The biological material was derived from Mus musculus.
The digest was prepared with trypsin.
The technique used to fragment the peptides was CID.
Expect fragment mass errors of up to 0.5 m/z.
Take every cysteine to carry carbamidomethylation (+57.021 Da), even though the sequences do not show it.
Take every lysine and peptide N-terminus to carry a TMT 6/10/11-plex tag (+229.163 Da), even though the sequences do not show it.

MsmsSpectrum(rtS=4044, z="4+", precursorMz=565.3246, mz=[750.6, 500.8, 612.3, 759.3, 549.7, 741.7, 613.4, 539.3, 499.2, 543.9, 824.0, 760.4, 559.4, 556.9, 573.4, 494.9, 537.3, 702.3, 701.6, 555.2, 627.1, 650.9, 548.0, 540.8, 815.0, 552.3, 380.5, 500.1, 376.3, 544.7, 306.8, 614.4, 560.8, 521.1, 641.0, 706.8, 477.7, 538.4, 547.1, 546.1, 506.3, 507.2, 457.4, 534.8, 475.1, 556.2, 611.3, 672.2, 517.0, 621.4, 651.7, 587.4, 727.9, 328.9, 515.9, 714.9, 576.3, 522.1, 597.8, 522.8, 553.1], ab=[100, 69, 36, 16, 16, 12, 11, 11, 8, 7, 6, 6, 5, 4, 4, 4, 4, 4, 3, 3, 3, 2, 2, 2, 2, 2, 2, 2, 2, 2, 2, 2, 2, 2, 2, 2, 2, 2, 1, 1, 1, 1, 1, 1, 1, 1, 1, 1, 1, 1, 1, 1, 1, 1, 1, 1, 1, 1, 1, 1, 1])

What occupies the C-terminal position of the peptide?
Arginine, R.

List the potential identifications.
VAVLFPTLRPGGFQAHYR
Estimated confidence: 99%

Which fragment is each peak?
499.2: b3+; 500.1: b3+ M+1; 500.8: y13+++; 549.7: y14+++; 612.3: b4+; 613.4: b4+ M+1; 741.7: y13-NH3++ or y13-H2O++; 750.6: y13++; 759.3: b5+; 760.4: b5+ M+1; 824.0: y14++

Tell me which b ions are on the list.
b3, b4 and b5.